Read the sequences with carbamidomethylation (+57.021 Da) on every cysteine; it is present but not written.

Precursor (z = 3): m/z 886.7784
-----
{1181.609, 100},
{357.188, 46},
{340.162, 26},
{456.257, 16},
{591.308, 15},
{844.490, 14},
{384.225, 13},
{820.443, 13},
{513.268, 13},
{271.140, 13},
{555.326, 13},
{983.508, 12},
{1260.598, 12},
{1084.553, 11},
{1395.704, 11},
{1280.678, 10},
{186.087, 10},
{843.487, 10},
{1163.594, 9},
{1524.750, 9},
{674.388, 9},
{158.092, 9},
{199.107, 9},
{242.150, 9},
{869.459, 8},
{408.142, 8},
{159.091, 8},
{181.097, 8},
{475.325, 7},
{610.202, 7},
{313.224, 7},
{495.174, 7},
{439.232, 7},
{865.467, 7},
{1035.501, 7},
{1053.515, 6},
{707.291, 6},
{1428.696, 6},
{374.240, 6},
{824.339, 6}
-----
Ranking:
1. (+43.01)-NAKVVTIDSYEDVPTYSEESLKK (prob. 0.50)
2. NAK(+43.01)VVTIDSYEDVPTYSEESLKK (prob. 0.40)
Measured neutral mass: 2657.313 Da
Assigned peaks for the leading candidate:
| m/z | ion |
|---|---|
| 181.097 | internal PT-H2O |
| 199.107 | internal PT |
| 340.162 | b3-NH3 |
| 357.188 | b3 |
| 408.142 | internal YED |
| 439.232 | b4-NH3 |
| 456.257 | b4 |
| 475.325 | y4 |
| 495.174 | internal DSYE |
| 555.326 | b5 |
| 591.308 | y10^2 |
| 707.291 | internal PTYSEE |
| 820.443 | y7 |
| 983.508 | y8 |
| 1084.553 | y9 |
| 1163.594 | y10-H2O |
| 1181.609 | y10 |
| 1280.678 | y11 |
| 1395.704 | y12 |
| 1524.750 | y13 |

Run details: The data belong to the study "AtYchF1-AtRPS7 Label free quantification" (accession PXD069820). Derived from Arabidopsis thaliana. Recorded for this sample: material: whole seedlings; time: 11 days old. The peptides come from proteins digested with trypsin. These are HCD spectra acquired on Orbitrap Fusion Lumos.